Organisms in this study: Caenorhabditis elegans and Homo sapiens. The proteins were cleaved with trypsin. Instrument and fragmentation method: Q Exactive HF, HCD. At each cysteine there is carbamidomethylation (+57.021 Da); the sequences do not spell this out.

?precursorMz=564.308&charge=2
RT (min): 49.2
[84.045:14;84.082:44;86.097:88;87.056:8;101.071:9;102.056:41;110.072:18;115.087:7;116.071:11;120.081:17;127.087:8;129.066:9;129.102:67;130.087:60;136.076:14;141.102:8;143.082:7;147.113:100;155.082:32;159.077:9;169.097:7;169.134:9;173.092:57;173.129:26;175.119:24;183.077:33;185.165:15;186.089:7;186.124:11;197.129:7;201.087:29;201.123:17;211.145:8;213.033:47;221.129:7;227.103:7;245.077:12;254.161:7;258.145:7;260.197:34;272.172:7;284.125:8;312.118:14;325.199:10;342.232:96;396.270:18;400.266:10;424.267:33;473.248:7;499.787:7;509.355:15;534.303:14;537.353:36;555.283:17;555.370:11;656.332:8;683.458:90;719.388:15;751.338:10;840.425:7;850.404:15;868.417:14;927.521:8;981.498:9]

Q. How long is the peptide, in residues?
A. Number of residues: 10.

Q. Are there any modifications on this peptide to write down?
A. No modification to report.

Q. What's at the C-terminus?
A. Lysine (K)

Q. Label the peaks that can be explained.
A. y1+ = 147.113, y2+ = 260.197, y6+ = 683.458, y6++ = 342.232, y8+ = 927.521, y9++ = 499.787, b2+ = 201.087, b8+ = 868.417, b9+ = 981.498, y1-H2O+ = 129.102, y1-NH3+ = 130.087, b2-H2O+ = 183.077, b3-H2O+ = 312.118, b7-H2O+ = 751.338, b8-H2O+ = 850.404, a1+ = 102.056, a2+ = 173.092, a8+ = 840.425, int ED = 245.077, int PR = 254.161, int PRA = 325.199, int PRAV = 424.267, int PRAVL = 537.353, immonium E-H2O = 84.045, immonium K-NH3 = 84.082, immonium L/I = 86.097

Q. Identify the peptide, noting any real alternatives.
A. EAEDPRAVLK
Match confidence: secure, 98%

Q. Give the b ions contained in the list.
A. b2, b8 and b9.

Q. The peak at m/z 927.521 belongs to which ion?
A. The annotation at m/z 927.521 is y8+, which stands for the last 8 residues (EDPRAVLK), charge 1+.

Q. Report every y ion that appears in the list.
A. y1, y2, y6, y8 and y9.